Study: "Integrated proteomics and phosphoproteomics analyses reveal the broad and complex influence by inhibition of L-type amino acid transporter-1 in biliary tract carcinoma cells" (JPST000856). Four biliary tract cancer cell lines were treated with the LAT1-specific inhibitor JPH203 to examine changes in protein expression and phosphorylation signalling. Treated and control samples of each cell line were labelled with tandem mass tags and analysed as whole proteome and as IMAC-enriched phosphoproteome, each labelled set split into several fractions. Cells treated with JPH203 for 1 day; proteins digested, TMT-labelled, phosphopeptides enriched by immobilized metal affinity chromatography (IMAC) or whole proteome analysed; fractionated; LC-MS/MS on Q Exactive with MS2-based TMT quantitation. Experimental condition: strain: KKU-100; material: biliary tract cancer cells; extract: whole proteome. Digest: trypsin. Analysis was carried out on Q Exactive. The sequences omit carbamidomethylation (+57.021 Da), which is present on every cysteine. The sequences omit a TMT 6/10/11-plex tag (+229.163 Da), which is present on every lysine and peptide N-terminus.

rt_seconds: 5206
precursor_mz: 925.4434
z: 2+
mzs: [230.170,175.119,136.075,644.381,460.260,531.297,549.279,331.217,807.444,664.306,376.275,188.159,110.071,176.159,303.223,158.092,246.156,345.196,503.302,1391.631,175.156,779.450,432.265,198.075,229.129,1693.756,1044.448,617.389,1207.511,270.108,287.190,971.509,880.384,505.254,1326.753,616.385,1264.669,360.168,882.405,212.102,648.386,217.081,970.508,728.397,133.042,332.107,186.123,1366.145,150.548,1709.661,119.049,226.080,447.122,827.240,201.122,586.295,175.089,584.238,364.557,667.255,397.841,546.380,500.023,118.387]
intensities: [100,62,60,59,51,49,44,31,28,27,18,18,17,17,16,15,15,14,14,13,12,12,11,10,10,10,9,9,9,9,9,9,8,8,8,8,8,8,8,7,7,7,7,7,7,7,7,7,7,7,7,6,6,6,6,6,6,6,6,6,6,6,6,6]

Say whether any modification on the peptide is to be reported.
Modifications to report: none.

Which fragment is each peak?
ion	m/z
Imm-Y	136.075
y1-NH3	158.092
y1	175.119
int TD	217.081
y2-NH3	229.129
intact tag	230.170
y2	246.156
a1	303.223
b1	331.217
int TDD	332.107
y3-NH3	360.168
a2	432.265
b2	460.260
a3	503.302
b3	531.297
y5	549.279
a4	616.385
b4	644.381
y6	664.306
a5	779.450
b5	807.444
y8	880.384
b6	970.508
b6 13C	971.509

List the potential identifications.
1. TEALYYTDDTAMAR 99%

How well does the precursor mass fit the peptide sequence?
The calculated m/z comes out at 925.4456, for an error of -2.4 ppm.